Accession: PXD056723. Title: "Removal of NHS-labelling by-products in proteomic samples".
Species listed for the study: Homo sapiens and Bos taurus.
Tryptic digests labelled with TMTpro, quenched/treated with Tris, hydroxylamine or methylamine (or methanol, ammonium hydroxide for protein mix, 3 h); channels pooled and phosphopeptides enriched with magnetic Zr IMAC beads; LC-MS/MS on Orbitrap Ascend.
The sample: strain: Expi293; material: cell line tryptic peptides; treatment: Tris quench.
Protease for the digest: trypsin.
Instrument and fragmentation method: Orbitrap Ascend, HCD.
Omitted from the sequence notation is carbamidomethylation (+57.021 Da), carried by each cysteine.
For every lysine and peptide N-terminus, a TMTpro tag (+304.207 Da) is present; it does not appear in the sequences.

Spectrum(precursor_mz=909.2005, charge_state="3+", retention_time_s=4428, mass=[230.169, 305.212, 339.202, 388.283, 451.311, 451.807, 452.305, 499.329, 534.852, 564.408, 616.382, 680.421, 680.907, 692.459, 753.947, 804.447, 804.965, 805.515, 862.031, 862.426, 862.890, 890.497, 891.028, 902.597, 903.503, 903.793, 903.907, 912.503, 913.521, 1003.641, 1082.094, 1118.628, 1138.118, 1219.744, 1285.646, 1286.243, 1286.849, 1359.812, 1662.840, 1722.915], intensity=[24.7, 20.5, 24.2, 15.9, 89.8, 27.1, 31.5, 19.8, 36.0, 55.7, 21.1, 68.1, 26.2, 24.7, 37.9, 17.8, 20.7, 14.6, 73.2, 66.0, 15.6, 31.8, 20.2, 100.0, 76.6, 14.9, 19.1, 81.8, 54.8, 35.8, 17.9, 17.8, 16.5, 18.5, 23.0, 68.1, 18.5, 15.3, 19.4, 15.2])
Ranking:
#1 KFIAYQFTDTPLQIK (99%)
Modifications: only the fixed ones
Calculated mass: 2724.6036 Da
Error: -8.8 ppm
Intensity explained: 54%
Backbone bonds with an ion: 10 of 14
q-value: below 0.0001
Measured neutral mass: 2724.580 Da
Order taken from the database: K1-I3, T8-D9, P11-L12
Fragment ions:
305.212  intact tag
339.202  internal-PLQ
451.311  y1
451.807  y5^2
499.329  b3^2
534.852  b4^2
564.408  y2
616.382  b5^2
680.421  b6^2
692.459  y3
753.947  b7^2
902.597  y5
903.503  b10-H2O^2
912.503  b10^2
1003.641  y6
1219.744  y8
1359.812  b6